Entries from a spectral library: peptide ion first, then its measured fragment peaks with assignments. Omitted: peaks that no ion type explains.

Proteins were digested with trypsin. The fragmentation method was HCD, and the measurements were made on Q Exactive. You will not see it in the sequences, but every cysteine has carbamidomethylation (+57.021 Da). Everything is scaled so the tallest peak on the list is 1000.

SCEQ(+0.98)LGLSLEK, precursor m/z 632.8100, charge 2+
102.055 (rel. 317) (immonium E)
129.102 (rel. 438) (y1-H2O)
130.086 (rel. 172) (y1-NH3)
133.043 (rel. 87) (immonium C(cam))
143.118 (rel. 42) (int(LG-CO))
147.113 (rel. 334) (y1)
171.113 (rel. 57) (int(LG))
173.129 (rel. 55) (int(LS-CO))
201.124 (rel. 107) (int(LS))
215.139 (rel. 71) (int(Q(+0.98)L-CO))
220.075 (rel. 363) (a2)
241.082 (rel. 89) (int(EQ(+0.98)-H2O))
243.134 (rel. 73) (int(Q(+0.98)L))
248.070 (rel. 1000) (b2)
258.145 (rel. 298) (y2-H2O)
259.092 (rel. 138) (int(EQ(+0.98)))
262.085 (rel. 63) (int(CE-CO))
276.155 (rel. 248) (y2)
290.080 (rel. 165) (int(CE))
330.166 (rel. 55) (int(SLE))
354.166 (rel. 57) (int(EQ(+0.98)L-H2O))
371.229 (rel. 89) (y3-H2O)
372.177 (rel. 70) (int(EQ(+0.98)L))
377.112 (rel. 297) (b3)
389.239 (rel. 183) (y3)
419.123 (rel. 135) (int(CEQ(+0.98)))
476.271 (rel. 475) (y4)
478.161 (rel. 46) (a4)
488.144 (rel. 63) (b4-H2O)
500.272 (rel. 78) (y9-H2O²⁺)
506.156 (rel. 143) (b4)
589.355 (rel. 114) (y5)
646.377 (rel. 755) (y6)
759.460 (rel. 493) (y7)
870.497 (rel. 117) (y8-H2O)
888.504 (rel. 365) (y8)
999.534 (rel. 158) (y9-H2O)
1017.547 (rel. 668) (y9)
Probability correct: 99%